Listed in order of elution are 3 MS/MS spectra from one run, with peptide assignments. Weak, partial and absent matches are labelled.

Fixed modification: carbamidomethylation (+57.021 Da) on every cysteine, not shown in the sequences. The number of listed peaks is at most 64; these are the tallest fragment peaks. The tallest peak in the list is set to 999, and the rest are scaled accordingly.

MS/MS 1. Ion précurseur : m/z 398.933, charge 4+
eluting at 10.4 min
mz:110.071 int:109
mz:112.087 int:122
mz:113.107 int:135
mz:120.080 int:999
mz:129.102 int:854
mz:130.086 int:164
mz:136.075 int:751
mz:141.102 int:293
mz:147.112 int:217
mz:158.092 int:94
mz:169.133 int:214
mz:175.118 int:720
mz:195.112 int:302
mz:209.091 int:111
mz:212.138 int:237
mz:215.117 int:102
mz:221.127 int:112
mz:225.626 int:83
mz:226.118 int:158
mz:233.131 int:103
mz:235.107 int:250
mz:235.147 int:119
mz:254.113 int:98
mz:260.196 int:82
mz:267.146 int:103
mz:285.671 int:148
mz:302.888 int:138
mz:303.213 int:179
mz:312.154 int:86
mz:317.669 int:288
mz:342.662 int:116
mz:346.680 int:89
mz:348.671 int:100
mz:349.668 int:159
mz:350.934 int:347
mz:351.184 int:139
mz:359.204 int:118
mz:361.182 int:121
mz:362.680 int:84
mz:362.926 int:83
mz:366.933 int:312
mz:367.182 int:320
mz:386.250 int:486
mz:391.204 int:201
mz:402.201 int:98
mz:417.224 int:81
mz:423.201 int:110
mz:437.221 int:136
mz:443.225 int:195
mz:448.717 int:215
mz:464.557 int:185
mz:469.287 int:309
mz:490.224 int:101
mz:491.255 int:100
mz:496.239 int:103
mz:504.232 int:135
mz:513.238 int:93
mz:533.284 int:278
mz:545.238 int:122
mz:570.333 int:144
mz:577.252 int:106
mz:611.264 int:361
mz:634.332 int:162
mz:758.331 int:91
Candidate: M(+15.99)LDKEDFTM(+31.99)MKR (0.35)
Fragment assignments: {"R-NH3 immonium": 112.09, "F immonium": 120.08, "y1-NH3": 158.09, "y1": 175.12, "a2": 233.13, "y2": 303.21, "b3-CH4SO": 312.15, "y5^2+": 349.67, "y3-NH3": 417.22, "y6^2+": 423.20, "y8^2+": 545.24}

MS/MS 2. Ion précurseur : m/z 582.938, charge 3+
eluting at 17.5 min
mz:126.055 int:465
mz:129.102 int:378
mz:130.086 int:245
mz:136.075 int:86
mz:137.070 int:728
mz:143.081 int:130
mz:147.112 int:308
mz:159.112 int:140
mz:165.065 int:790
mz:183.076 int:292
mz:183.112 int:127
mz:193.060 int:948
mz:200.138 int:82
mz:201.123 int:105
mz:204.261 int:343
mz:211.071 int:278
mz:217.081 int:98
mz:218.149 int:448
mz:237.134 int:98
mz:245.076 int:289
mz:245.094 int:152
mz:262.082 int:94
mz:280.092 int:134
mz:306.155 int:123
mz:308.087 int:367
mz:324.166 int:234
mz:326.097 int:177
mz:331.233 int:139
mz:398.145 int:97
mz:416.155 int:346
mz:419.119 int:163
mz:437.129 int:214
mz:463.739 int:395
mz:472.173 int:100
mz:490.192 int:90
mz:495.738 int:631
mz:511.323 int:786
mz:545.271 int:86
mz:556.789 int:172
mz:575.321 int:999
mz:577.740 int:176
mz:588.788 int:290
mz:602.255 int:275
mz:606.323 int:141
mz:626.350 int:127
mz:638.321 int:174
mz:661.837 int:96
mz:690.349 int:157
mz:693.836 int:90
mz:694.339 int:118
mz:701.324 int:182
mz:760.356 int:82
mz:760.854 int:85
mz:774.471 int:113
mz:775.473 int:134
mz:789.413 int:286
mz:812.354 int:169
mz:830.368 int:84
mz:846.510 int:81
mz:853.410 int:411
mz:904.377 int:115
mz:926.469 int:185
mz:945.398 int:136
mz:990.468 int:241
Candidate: (+42.01)-QGDEVSVHYDPM(+15.99)IAK (0.60); else (+42.01)-QGDEVSVHYDP(+15.99)MIAK (0.20)
Same sequence; the site is what is uncertain.
Fragment assignments under the best match: {"y1-H2O": 129.10, "y1-NH3": 130.09, "Y immonium": 136.08, "a1": 143.08, "y1": 147.11, "y2-H2O": 200.14, "y2-NH3": 201.12, "b2-NH3": 211.07, "y2": 218.15, "int. SVH-H2O": 306.16, "int. SVH": 324.17, "b3-NH3": 326.10, "y3": 331.23, "int. HYD": 416.16, "y8-CH4SO^2+": 463.74, "y8^2+": 495.74, "y5-CH4SO": 511.32, "y9^2+": 545.27, "y10-CH4SO^2+": 556.79, "y5": 575.32, "b10-H2O^2+": 577.74, "y10^2+": 588.79, "y11-CH4SO^2+": 606.32, "y6-CH4SO": 626.35, "y11^2+": 638.32, "y6": 690.35, "y12-H2O^2+": 693.84, "y12-H2O^2+ M+1": 694.34, "y13^2+": 760.36, "y13^2+ M+1": 760.85, "y7-CH4SO": 789.41, "y7": 853.41, "y8-CH4SO": 926.47, "y8": 990.47}

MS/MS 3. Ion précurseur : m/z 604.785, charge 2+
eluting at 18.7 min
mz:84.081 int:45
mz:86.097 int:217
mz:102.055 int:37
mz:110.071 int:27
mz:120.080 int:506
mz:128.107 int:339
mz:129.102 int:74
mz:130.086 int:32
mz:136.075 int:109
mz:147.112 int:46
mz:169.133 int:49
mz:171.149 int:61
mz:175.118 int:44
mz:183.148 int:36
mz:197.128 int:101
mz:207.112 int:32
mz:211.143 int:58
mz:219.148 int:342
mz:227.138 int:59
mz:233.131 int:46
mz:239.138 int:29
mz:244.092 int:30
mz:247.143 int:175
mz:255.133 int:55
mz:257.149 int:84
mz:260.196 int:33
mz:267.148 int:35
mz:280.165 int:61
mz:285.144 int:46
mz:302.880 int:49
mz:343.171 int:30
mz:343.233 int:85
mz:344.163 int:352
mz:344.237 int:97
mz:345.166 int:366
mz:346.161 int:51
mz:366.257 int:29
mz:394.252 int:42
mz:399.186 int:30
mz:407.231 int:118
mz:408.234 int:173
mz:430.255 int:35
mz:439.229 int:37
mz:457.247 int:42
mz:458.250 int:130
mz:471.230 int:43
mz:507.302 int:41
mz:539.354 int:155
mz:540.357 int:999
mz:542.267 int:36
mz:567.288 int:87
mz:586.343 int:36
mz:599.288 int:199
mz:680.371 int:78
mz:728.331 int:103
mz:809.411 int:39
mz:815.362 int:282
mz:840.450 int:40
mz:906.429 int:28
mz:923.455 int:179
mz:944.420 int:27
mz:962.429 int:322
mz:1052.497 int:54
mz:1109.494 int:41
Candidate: VFFSEGAQAN(-17.03)R (0.65); else VFFSEGAQ(-17.03)ANR (0.10)
Same sequence; the site is what is uncertain.
Fragment assignments under the best match: {"E immonium": 102.06, "F immonium": 120.08, "y1": 175.12, "a2": 219.15, "b2": 247.14, "y3": 343.17, "y4": 471.23, "y5": 542.27, "y6": 599.29, "y7": 728.33, "y8": 815.36, "y9-H2O": 944.42, "y9": 962.43, "y10": 1109.49}

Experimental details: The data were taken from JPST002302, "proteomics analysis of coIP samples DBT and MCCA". Origin (species): Mus musculus. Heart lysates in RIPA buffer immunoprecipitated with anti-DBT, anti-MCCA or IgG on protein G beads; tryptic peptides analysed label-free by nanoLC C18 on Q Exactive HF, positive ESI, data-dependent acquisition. Sample conditions: genotype: wild type; treatment: anti-MCCA antibody pull-down. The sample was digested using trypsin. The data were collected using HCD fragmentation.